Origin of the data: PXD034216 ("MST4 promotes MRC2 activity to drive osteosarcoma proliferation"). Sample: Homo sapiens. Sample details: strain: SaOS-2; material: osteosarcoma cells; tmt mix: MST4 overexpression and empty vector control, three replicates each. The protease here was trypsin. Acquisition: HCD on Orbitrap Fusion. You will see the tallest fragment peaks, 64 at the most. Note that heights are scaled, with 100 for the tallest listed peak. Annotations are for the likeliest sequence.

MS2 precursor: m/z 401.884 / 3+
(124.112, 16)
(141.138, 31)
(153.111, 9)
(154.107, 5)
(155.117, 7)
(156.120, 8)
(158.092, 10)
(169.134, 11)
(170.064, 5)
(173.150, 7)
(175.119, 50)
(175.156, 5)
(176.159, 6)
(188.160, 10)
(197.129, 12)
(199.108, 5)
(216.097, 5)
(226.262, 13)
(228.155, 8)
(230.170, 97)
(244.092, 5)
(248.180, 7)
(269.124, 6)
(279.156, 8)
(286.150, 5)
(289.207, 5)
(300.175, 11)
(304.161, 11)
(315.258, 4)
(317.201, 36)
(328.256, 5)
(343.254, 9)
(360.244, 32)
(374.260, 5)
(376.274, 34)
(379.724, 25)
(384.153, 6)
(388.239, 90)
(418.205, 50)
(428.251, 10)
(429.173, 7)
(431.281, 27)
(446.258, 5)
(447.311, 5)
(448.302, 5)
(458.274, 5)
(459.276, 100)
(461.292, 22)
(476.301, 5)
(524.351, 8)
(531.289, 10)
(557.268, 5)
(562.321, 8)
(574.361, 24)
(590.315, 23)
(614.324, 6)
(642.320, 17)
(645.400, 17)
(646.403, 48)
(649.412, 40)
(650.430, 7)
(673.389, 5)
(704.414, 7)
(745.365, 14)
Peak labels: 175.119 y1 +R | 304.161 y2 +E | 418.205 y3 +N | 531.289 y4 +L | 614.324 y5 +T(-h2o) | 745.365 y6 +M | 317.201 b1 +(tmt)-S | 388.239 b2 +A | 459.276 b3 +A | 590.315 b4 +M | 158.092 y1-17 | 286.150 y2-18 | 289.207 a1 | 360.244 a2 | 431.281 a3 | 562.321 a4 | 169.134 internal T(-h2o)L-28 | 197.129 internal T(-h2o)L | 216.097 internal NE-28 | 244.092 internal NE | 230.170 intact tag
Ranking:
1. (tmt)-SAAMT(-h2o)LNER - 90%
PTMs: a TMT 6/10/11-plex tag on the N-terminus and dehydration on T5; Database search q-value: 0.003; Species: Homo sapiens; Measured neutral mass: 1202.630 Da